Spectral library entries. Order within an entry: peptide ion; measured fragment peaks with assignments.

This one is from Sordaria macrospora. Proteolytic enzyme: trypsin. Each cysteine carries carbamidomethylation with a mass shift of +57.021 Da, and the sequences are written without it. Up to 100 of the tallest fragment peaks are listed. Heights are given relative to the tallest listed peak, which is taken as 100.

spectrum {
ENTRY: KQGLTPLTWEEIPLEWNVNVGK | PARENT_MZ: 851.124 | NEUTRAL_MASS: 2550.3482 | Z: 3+
183.149(14) (int(PL-28))
186.124(3) (y2-18)
204.134(8) (y2)
211.143(10) (int(PL))
212.103(6)
213.086(1)
214.118(2) (int(NV))
215.140(2) (int(LT))
232.140(2)
240.135(1) (b2-17)
241.081(3) (int(EE-18))
259.092(4) (int(EE))
278.153(2)
288.134(3) (int(TW))
294.179(1) (int(LTP-18))
303.204(2) (y3)
312.191(4) (int(LTP))
316.127(3) (int(WE))
326.170(1)
340.186(8) (int(EIP))
369.177(2)
373.168(1)
397.210(1)
417.179(1) (int(TWE))
417.244(9) (y4)
427.266(3) (b4)
445.170(5) (int(WEE))
448.258(3)
459.219(4)
498.269(2) (int(PLTW))
516.311(4) (y5)
528.313(7) (b5)
547.327(1)
569.300(1) (b10-17^2+)
588.264(2)
623.283(3)
627.306(2)
630.357(6) (y6)
633.834(3)
640.309(1) (int(PLEWN))
643.298(1)
706.376(2)
722.341(1)
738.446(4) (b7)
739.368(7)
747.403(3) (b13^2+)
756.354(9) (int(PLTWEE))
800.389(1)
805.384(3)
816.437(14) (y7)
821.487(2) (b8-18)
836.401(2)
839.503(11) (b8)
853.418(5)
857.414(2)
869.438(3)
876.446(3)
903.453(2)
915.444(1)
918.462(4)
927.458(2) (y8-18)
931.455(5)
932.469(18)
935.461(6)
945.477(16) (y8)
952.479(6)
964.447(1)
977.478(5)
981.490(2)
993.910(1)
1009.532(1) (b17-18^2+)
1016.537(2)
1021.594(2)
1025.562(6) (b9)
1027.551(2)
1031.537(4)
1057.436(1)
1058.542(5)
1059.565(6) (b18-17^2+)
1073.454(4)
1111.571(1)
1115.501(1)
1138.593(2) (y10-17)
1139.572(2) (y20-17^2+)
1155.616(100) (y10)
1206.595(1)
1215.569(1)
1217.602(4)
1220.536(1)
1266.633(2) (b11-17)
1269.688(2)
1283.671(10) (b11)
1284.654(29)
1302.574(2)
1377.660(2)
1379.714(1) (b12-17)
1396.714(4)
1397.762(12) (y12)
1399.721(2)
1701.835(3)
}
Estimated confidence: 99%